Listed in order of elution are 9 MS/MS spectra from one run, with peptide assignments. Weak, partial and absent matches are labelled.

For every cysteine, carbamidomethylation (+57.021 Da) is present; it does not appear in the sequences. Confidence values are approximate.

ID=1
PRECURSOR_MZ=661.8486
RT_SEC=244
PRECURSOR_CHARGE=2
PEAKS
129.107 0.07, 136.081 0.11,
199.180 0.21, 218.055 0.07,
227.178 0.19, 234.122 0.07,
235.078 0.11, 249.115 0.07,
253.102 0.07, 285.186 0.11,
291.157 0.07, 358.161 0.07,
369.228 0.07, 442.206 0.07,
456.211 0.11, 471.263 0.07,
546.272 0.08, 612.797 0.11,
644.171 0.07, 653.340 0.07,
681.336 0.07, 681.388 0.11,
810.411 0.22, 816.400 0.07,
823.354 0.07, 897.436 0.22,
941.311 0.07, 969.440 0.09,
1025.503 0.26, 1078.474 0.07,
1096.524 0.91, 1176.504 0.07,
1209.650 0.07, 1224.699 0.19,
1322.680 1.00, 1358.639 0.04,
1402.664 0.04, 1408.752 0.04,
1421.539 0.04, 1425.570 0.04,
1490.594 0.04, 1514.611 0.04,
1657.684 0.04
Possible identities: {"LIAGASEGGSSVFK": 0.70}
Labelled peaks: 810.411 = y8, 897.436 = y9, 1025.503 = y11, 1096.524 = y12, 227.178 = b2, 199.180 = a2, 653.340 = p-NH3^2

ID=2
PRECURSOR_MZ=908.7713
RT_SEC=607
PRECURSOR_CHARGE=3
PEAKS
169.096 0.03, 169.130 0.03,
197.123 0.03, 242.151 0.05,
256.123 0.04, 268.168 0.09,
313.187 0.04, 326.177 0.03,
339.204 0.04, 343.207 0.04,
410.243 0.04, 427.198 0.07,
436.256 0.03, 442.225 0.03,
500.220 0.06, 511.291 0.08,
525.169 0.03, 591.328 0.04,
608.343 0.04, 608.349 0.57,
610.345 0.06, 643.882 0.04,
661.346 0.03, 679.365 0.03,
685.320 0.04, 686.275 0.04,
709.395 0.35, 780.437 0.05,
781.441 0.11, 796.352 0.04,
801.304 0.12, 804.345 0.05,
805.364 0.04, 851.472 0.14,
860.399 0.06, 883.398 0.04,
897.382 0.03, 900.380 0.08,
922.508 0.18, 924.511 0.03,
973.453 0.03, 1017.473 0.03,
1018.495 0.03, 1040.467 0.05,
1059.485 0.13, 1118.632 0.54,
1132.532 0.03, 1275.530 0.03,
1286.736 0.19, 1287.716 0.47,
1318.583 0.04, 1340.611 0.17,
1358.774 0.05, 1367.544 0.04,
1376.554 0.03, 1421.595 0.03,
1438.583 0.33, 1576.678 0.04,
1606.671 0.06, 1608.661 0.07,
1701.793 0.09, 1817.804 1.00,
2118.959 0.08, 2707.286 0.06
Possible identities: {"TGAGAS[Phospho]PPSSSGTTQAPAPVAAATPPAPAR": 0.70, "T[Phospho]GAGASPPSSSGTTQAPAPVAAATPPAPAR": 0.15}
The fragments leave the site open.
Labelled peaks under the best match: 343.207 = y3, 511.291 = y5, 608.349 = y6, 709.395 = y7, 780.437 = y8, 851.472 = y9, 922.508 = y10, 1118.632 = y12, 525.169 = b6, 1367.544 = b15, 1438.583 = b16, 1606.671 = b18, 326.177 = y3-NH3, 591.328 = y6-NH3, 427.198 = b6-H3PO4, 1040.467 = b13-H3PO4, 1340.611 = b16-H3PO4, 169.096 = AP internal, 242.151 = VAA internal, 313.187 = VAAA internal, 339.204 = APVA internal, 436.256 = PAPVA internal

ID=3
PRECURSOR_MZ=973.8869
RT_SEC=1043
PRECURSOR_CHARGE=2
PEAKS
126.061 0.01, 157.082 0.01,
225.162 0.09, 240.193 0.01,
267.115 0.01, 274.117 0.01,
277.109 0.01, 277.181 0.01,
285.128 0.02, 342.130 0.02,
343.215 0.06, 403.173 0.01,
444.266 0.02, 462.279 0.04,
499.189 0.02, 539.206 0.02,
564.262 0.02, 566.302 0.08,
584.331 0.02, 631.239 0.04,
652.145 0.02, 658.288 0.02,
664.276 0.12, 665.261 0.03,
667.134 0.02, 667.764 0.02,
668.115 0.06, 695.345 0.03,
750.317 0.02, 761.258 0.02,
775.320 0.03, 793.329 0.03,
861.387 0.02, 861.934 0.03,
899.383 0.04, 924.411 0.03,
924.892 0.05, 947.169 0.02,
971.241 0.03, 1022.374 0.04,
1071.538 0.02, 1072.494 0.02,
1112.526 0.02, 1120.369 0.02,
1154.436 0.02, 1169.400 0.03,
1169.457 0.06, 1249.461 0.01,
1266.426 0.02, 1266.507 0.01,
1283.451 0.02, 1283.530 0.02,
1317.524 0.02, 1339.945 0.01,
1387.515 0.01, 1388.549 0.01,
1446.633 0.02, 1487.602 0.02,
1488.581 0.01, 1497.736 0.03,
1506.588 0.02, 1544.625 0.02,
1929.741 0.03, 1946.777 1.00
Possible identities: {"GGSGGSGGNFFNDEPGS[Phospho]PAR": 0.90}
Precursor mass error: +0.0 ppm; Share of listed intensity explained: 26%; Bonds covered: 8 of 19
Labelled peaks: 343.215 = y3, 664.276 = y6, 793.329 = y7, 1022.374 = y9, 1169.457 = y10, 1487.602 = y13, 1544.625 = y14, 631.239 = b9, 1154.436 = b13, 566.302 = y6-H3PO4, 695.345 = y7-H3PO4, 775.320 = y7-H2O, 924.411 = y9-H3PO4, 1446.633 = y14-H3PO4, 499.189 = b8-H2O, 1506.588 = b17-H3PO4, 924.892 = p-H3PO4^2, 342.130 = DEP internal

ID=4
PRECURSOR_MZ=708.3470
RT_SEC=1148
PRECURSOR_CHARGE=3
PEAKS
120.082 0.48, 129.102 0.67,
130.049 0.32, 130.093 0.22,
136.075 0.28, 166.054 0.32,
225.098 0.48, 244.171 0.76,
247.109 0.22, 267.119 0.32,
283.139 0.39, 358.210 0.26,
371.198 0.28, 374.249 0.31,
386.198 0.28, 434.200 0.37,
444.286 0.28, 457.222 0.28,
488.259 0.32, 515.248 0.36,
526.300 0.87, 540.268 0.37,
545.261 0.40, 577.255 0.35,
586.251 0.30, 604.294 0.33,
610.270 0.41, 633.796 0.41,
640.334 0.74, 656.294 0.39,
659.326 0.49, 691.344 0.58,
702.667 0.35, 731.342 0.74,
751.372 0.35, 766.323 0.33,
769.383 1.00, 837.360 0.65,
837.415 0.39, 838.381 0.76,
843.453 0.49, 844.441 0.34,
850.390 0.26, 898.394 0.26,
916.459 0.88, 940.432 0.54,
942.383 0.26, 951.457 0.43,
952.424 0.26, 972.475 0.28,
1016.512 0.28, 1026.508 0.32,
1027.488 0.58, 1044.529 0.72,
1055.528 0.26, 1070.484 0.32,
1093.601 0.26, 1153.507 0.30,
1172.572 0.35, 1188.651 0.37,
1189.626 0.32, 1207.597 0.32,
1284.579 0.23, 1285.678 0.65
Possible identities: {"KTPNSYM[Oxidation]LQQFENPANPK": 0.99}
Precursor mass error: +1.8 ppm; Share of listed intensity explained: 46%; Bonds covered: 10 of 17
Labelled peaks: 358.210 = y3, 526.300 = y5, 640.334 = y6, 769.383 = y7, 916.459 = y8, 1044.529 = y9, 1172.572 = y10, 1285.678 = y11, 691.344 = b6, 838.381 = b7, 951.457 = b8, 540.268 = b9^2, 1207.597 = b10, 604.294 = b10^2, 940.432 = b16^2, 129.102 = y1-H2O, 751.372 = y7-H2O, 1026.508 = y9-H2O, 1027.488 = y9-NH3, 702.667 = p-NH3^3, 283.139 = NPA internal, 120.082 = imm F, 136.075 = imm Y

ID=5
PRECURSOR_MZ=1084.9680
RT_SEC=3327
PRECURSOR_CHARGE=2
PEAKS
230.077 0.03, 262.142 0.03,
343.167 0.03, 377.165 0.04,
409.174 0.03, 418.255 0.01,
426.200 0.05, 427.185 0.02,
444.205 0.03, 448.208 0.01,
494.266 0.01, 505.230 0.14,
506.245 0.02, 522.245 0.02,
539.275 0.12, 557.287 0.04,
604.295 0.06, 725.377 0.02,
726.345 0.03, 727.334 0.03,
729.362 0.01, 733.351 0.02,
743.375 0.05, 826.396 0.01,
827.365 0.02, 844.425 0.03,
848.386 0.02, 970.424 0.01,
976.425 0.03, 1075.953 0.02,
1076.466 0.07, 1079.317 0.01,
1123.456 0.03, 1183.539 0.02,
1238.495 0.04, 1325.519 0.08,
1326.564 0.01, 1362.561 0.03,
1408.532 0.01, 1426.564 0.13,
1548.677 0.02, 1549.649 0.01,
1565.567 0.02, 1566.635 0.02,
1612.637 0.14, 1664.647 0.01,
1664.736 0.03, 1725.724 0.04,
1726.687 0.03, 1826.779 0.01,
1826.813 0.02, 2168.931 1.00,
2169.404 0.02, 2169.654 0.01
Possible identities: {"DNLTLWTSDM[Oxidation]QDEVGADDK": 0.99}
Precursor mass error: -0.1 ppm; Share of listed intensity explained: 85%; Bonds covered: 14 of 18
Labelled peaks: 262.142 = y2, 377.165 = y3, 448.208 = y4, 505.230 = y5, 604.295 = y6, 976.425 = y9, 1123.456 = y10, 1238.495 = y11, 1325.519 = y12, 1426.564 = y13, 1612.637 = y14, 1725.724 = y15, 1826.779 = y16, 970.424 = y17^2, 230.077 = b2, 343.167 = b3, 444.205 = b4, 557.287 = b5, 743.375 = b6, 844.425 = b7, 1664.736 = b14, 1362.561 = y13-CH4SO, 1408.532 = y13-H2O, 426.200 = b4-H2O, 427.185 = b4-NH3, 539.275 = b5-H2O, 726.345 = b6-NH3, 826.396 = b7-H2O, 1075.953 = p-H2O^2, 1076.466 = p-NH3^2, 2168.931 = p

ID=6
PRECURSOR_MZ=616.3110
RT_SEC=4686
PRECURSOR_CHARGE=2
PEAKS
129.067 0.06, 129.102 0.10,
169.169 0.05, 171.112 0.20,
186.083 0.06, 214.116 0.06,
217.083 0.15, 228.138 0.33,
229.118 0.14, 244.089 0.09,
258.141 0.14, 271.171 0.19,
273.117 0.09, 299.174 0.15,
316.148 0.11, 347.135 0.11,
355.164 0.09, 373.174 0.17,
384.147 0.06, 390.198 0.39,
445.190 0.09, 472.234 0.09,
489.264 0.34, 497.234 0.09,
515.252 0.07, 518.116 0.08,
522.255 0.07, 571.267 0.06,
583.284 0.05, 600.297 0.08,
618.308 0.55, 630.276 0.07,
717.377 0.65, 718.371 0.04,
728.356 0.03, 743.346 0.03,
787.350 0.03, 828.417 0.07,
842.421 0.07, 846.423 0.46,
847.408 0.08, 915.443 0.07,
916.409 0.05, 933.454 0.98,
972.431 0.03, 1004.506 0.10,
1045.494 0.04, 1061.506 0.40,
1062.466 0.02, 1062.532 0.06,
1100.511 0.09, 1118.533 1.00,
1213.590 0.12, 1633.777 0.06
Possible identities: {"IGGASEVEVNEK": 0.99}
Precursor mass error: -1.4 ppm; Share of listed intensity explained: 83%; Bonds covered: 9 of 11
Labelled peaks: 390.198 = y3, 489.264 = y4, 618.308 = y5, 717.377 = y6, 846.423 = y7, 933.454 = y8, 1004.506 = y9, 1061.506 = y10, 1118.533 = y11, 171.112 = b2, 228.138 = b3, 299.174 = b4, 515.252 = b6, 743.346 = b8, 842.421 = b9, 129.102 = y1-H2O, 258.141 = y2-H2O, 373.174 = y3-NH3, 472.234 = y4-NH3, 600.297 = y5-H2O, 828.417 = y7-H2O, 915.443 = y8-H2O, 916.409 = y8-NH3, 522.255 = y10-H2O^2, 1100.511 = y11-H2O, 497.234 = b6-H2O, 129.067 = GA internal, 217.083 = SE internal, 229.118 = EV internal, 273.117 = GGAS internal, 316.148 = SEV internal, 445.190 = SEVE internal

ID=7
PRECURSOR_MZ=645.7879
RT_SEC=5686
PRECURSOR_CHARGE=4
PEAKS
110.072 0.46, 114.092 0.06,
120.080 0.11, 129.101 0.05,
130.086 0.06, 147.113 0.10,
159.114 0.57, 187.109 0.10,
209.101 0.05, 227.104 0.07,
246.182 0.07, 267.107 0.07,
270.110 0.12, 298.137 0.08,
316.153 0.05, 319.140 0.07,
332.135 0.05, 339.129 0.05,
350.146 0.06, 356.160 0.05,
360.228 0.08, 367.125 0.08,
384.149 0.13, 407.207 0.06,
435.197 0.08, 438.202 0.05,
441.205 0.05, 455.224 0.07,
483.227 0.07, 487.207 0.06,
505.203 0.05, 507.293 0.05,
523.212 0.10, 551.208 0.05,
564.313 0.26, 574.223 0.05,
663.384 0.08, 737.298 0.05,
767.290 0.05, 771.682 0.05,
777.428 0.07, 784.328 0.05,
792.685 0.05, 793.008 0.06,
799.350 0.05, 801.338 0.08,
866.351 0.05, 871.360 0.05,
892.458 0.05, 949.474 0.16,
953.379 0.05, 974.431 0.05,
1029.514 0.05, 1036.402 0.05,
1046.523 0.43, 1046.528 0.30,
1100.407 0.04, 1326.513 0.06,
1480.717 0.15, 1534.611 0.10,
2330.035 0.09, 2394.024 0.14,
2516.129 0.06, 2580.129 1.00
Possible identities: {"SVEM[Oxidation]HHESM[Oxidation]PEAHPGDNVGFNVK": 0.99}
Precursor mass error: +2.2 ppm; Share of listed intensity explained: 72%; Bonds covered: 17 of 22
Labelled peaks: 147.113 = y1, 246.182 = y2, 360.228 = y3, 507.293 = y4, 564.313 = y5, 663.384 = y6, 777.428 = y7, 892.458 = y8, 949.474 = y9, 1046.528 = y10, 1480.717 = y14, 2394.024 = y21, 187.109 = b2, 316.153 = b3, 737.298 = b6, 866.351 = b7, 953.379 = b8, 1100.407 = b9, 1326.513 = b11, 1534.611 = b13, 129.101 = y1-H2O, 130.086 = y1-NH3, 1029.514 = y10-NH3, 2330.035 = y21-CH4SO, 298.137 = b3-H2O, 159.114 = a2, 2580.129 = p, 227.104 = PE internal, 267.107 = HE internal, 270.110 = PGD internal, 319.140 = GFN internal, 384.149 = PGDN internal, 435.197 = PEAH internal, 551.208 = EM[Oxidation]HH internal, 110.072 = imm H, 120.080 = imm F

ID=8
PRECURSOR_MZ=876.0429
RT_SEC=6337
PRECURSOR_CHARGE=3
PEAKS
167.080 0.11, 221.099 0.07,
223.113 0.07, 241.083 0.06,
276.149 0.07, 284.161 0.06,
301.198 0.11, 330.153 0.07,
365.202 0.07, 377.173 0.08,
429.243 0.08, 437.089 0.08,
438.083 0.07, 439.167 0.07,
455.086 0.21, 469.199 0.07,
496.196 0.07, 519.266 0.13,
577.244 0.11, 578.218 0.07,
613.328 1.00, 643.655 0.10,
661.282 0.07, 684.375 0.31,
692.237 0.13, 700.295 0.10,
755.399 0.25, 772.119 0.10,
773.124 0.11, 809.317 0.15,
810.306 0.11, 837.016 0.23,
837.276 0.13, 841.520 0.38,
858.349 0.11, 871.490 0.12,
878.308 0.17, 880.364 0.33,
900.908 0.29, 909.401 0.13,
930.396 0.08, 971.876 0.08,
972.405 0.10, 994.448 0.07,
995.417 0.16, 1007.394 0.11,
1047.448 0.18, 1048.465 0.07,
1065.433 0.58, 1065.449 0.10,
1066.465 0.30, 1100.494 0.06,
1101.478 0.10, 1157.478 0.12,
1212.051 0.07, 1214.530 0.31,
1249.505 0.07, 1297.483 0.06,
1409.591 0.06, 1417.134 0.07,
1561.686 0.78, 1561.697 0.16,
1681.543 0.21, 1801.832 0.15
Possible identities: {"M[Oxidation]YQGGAGGAAGGAPSYGGDDDAAPSGAGPK": 0.90}
Precursor mass error: +1.2 ppm; Share of listed intensity explained: 38%; Bonds covered: 11 of 29
Labelled peaks: 429.243 = y5, 613.328 = y7, 684.375 = y8, 755.399 = y9, 1100.494 = y12, 1214.530 = y14, 1561.686 = y17, 909.401 = y21^2, 439.167 = b3, 809.317 = b9, 880.364 = b10, 1065.449 = b13, 1249.505 = b15, 284.161 = y3-NH3, 1047.448 = b13-H2O

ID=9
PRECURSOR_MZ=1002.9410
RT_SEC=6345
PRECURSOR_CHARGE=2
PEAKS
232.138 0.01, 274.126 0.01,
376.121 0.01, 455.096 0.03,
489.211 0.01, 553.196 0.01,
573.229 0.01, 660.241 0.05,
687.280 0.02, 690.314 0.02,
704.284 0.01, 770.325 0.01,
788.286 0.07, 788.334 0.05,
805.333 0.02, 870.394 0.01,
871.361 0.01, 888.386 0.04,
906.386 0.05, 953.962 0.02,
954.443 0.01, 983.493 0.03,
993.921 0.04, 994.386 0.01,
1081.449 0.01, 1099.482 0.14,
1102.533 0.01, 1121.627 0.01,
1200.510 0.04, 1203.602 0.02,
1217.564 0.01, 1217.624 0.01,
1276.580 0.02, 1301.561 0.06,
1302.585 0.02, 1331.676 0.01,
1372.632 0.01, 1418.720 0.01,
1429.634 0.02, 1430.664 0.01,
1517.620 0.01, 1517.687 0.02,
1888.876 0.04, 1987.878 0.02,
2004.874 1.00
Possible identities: {"LCTNSGATTPTLGASSSS[Phospho]GR": 0.30, "LCTNSGATTPTLGASSS[Phospho]SGR": 0.25, "LCTNSGATTPTLGASS[Phospho]SSGR": 0.20, "LCTNSGATTPTLGAS[Phospho]SSSGR": 0.20}
The fragments leave the site open.
Labelled peaks under the best match: 232.138 = y2, 660.241 = y6, 788.286 = y8, 1099.482 = y11, 1200.510 = y12, 1301.561 = y13, 1372.632 = y14, 1429.634 = y15, 274.126 = b2, 489.211 = b4, 805.333 = b8, 906.386 = b9, 1217.564 = b12, 690.314 = y8-H3PO4, 1081.449 = y11-H2O, 1102.533 = y12-H3PO4, 1203.602 = y13-H3PO4, 1331.676 = y15-H3PO4, 687.280 = b7-NH3, 788.334 = b8-NH3, 888.386 = b9-H2O, 953.962 = p-H3PO4^2, 993.921 = p-H2O^2

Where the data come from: The proteins were cleaved with trypsin. Instrument for these spectra: TripleTOF 5600.